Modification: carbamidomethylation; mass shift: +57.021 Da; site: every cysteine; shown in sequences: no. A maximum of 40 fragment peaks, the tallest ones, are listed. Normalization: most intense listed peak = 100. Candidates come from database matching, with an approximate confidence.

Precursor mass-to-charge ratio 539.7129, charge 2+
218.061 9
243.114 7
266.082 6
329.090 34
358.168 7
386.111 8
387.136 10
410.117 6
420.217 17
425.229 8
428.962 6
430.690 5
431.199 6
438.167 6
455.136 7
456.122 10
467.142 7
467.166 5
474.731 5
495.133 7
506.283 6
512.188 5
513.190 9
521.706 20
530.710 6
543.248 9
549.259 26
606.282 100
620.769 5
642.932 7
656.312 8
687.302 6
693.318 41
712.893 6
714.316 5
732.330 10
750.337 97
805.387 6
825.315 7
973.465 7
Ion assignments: y4 (420.22), y5 (549.26), y6 (606.28), y7 (693.32), y8 (750.34), b2 (218.06), b3 (329.09), b4 (386.11), y8-H2O (732.33), b5-H2O (455.14), b5-NH3 (456.12), parent-H2O 2+ (530.71)
Proposed sequence: CGQ(-17.03)GSGEGSTR
How sure: 0.90
Theoretical neutral mass: 1077.4145 Da; Intensity explained: 65%; Backbone bonds with an ion: 6 of 10

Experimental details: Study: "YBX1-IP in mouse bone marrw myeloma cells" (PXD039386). Sample: Mus musculus. Cell lysis, YBX1 immunoprecipitation, SDS-PAGE, in-gel reduction (DTT), alkylation (iodoacetamide) and trypsin digestion, peptide extraction with acetonitrile/formic acid; LC-MS/MS on Q Exactive HF. The sample: material: bone marrow myeloma cells; treatment: immunoprecipitation with anti-YBX1 antibody; extract: YBX1 immunoprecipitate, in-gel trypsin digest. Digestion of the proteins employed trypsin. Instrument: Q Exactive HF; fragmentation: CID.